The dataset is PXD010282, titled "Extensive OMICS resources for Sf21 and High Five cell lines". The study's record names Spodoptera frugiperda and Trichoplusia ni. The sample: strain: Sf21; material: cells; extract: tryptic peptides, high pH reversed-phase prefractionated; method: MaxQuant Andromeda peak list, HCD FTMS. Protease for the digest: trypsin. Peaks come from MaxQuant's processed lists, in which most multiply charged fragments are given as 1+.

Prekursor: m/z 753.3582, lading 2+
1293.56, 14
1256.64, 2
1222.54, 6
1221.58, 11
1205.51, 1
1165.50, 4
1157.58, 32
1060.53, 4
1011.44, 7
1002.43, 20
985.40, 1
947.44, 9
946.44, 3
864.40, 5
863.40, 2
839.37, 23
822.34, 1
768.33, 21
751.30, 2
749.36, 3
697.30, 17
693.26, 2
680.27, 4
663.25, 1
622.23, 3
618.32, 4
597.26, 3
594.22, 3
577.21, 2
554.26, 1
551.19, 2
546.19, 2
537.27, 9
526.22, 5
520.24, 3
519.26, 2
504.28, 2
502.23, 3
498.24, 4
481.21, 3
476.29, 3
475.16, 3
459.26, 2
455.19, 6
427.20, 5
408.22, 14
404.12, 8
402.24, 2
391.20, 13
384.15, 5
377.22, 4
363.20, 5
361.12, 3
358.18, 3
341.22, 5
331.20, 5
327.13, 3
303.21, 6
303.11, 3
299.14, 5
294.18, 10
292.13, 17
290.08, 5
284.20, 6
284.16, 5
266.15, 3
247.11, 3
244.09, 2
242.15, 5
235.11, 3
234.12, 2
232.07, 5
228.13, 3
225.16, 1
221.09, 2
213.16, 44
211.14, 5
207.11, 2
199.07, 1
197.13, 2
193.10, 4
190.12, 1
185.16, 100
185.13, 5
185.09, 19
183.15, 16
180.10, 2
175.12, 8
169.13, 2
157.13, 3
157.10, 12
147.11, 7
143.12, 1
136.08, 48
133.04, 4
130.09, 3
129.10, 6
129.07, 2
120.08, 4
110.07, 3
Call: VIAGYYAAC[Carbamidomethyl]ENFK, probability 0.99
Calculated mass: 1504.7021 Da; Share of listed intensity explained: 66%; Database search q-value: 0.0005; Protein: ER membrane protein complex subunit 8/9 homolog (LOC118272549, A0A2H1VL28); Residues: 82-94; Species: Spodoptera frugiperda
Identified fragments:
a2	185.16
immonium Y	136.08
b2	213.16
y7	839.37
y6	768.33
y8	1002.43
y5	697.30
AGY internal	292.13
y3	408.22
y11	1293.56
y3-NH3	391.20
y2	294.18
y4	537.27
C[Carbamidomethyl]EN internal	404.12
y1	147.11
AGYY internal	455.19
y1-H2O	129.10
b3	284.20
C[Carbamidomethyl]E internal	290.08
AC[Carbamidomethyl] internal	232.07
IAG internal	242.15
IA internal	185.13
YY-CO internal	299.14
GYY internal	384.15
b4	341.22
y9	1165.50
immonium C(cam)	133.04
immonium F	120.08
y5-NH3	680.27
GY-CO internal	193.10
YA internal	235.11
y1-NH3	130.09
IA-CO internal	157.13
AC[Carbamidomethyl]EN internal	475.16
YY internal	327.13
AC[Carbamidomethyl]E internal	361.12
a5	476.29
y4-NH3	520.24
AAC[Carbamidomethyl] internal	303.11
YA-CO internal	207.11
y4-H2O	519.26
GY internal	221.09
b5	504.28
C[Carbamidomethyl]ENF internal	551.19
AG internal	129.07
EN internal	244.09
y7-NH3	822.34
y8-NH3	985.40